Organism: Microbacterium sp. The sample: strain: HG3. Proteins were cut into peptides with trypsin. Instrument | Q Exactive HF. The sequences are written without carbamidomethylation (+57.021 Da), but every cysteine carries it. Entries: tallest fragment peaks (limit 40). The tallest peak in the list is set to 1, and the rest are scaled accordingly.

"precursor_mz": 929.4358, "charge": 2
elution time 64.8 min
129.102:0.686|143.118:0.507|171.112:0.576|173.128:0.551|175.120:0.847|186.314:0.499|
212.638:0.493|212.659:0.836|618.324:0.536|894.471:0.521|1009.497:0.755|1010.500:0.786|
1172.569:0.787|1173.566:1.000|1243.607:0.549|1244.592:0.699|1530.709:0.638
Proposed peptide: VAGTNGDAYDYLNESIR (confidence 90%)
Elemental formula: C79H120N22O30; Calculated monoisotopic mass: 1856.8541 Da; Precursor error: +1.6 ppm; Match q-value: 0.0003; Observed mass: 1856.857 Da; Residues whose order the peaks leave open: V1-A2, G3-D7, Y11-L12, N13-I16
Interpreted peaks: y9 isotope at 1173.566 | y1 at 175.120 | y9 at 1172.569 | y8 isotope at 1010.500 | y8 at 1009.497 | b2 at 171.112 | y10 at 1243.607 | y5 at 618.324 | y7 at 894.471 | a2 at 143.118